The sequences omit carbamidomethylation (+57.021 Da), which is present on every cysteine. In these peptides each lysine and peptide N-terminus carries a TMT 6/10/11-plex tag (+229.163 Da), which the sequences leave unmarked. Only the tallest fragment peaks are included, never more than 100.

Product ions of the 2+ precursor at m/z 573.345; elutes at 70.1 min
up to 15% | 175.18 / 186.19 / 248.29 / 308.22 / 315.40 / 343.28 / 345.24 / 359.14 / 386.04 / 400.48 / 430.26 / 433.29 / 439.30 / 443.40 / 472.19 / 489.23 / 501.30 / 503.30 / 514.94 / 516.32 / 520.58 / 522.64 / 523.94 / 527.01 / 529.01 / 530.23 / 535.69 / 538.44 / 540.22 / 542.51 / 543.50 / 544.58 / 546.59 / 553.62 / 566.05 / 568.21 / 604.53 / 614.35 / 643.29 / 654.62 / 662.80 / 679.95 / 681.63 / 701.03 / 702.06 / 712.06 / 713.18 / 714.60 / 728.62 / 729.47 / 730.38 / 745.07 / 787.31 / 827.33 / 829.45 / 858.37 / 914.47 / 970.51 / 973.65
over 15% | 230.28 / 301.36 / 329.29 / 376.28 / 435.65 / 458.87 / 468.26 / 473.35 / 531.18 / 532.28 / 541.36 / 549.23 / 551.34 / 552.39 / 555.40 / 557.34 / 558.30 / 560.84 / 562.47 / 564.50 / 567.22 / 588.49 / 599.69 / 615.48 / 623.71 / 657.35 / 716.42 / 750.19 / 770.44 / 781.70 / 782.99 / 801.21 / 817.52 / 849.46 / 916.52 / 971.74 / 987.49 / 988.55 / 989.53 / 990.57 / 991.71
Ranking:
1. VTQVLGSGR: 99%
Modified residues: only the fixed ones; Formula: C46[13C]4H89N14[15N]O15; Monoisotopic mass: 1144.6767 Da; Share of listed intensity explained: 30%; Bonds covered: 7 of 8; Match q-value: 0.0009; From protein: S1-like domain-containing protein (PAPYR_1483, A0ABQ8URR8); Neutral mass: 1144.675 Da
Assignments:
y1: 175.18
y4: 376.28
y5: 489.23
y6: 588.49
y7: 716.42
y8: 817.52
b1: 329.29
b2: 430.26
b3: 558.30
b4: 657.35
b5: 770.44
b7: 914.47
b8: 971.74
b3-H2O: 540.22
b3-NH3: 541.36
a1: 301.36
precursor-H2O++: 564.50
b3-NH3 iso1: 542.51

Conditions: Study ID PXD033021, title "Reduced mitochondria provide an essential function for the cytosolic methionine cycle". In terms of species, the sample is from Paratrimastix pyriformis. Conditions of this sample: material: cells; tmt channels: differential centrifugation subcellular fractions (LOPIT). For digestion, trypsin was used. Instrument = Orbitrap Fusion; fragmentation = CID. Fragments were measured at unit resolution, so match them within 0.5 m/z.